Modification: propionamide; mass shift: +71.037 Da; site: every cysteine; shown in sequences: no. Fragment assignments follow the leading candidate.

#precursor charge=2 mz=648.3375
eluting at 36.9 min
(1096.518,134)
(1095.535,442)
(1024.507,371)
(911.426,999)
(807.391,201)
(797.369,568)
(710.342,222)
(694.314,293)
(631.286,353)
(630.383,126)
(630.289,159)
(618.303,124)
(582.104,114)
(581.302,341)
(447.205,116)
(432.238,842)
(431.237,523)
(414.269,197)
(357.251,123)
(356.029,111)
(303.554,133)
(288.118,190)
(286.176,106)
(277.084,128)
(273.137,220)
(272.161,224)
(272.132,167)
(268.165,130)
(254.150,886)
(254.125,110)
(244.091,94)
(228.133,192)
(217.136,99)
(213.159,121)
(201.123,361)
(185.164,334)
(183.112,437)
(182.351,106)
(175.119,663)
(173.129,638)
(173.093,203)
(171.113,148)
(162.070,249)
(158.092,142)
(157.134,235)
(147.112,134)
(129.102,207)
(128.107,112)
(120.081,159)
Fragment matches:
- immonium F, 120.081
- y1-NH3, 158.092
- internal TA, 173.093
- a2, 173.129
- y1, 175.119
- b2-H2O, 183.112
- b2, 201.123
- internal LN, 228.133
- b3-H2O, 254.150
- internal TAL-H2O, 268.165
- b3, 272.161
- internal TAL, 286.176
- y8-H2O 2+, 447.205
- y5, 581.302
- y6, 710.342
- y7, 797.369
- y8, 911.426
- y9, 1024.507
- y10, 1095.535
Likeliest peptide: VTALNSESTFAR, 90%
Formula: C55H90N16O20
Mass error: +6.7 ppm
Explained intensity: 54%
Bond coverage: 7 of 11
Cleavage: one end was not made by the enzyme
Residues whose order the peaks leave open: V1-T2, S8-A11

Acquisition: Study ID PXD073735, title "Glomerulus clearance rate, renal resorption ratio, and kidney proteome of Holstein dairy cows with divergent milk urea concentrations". This one is from Bos taurus. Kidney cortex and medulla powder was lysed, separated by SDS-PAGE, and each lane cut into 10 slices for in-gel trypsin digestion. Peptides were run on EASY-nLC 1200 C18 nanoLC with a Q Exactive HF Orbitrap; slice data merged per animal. Sample conditions: strain: German Holstein; material: kidney cortex and medulla; medium: total mixed ration, 15% crude protein. Digestion: trypsin. The instrument in this experiment was Q Exactive HF.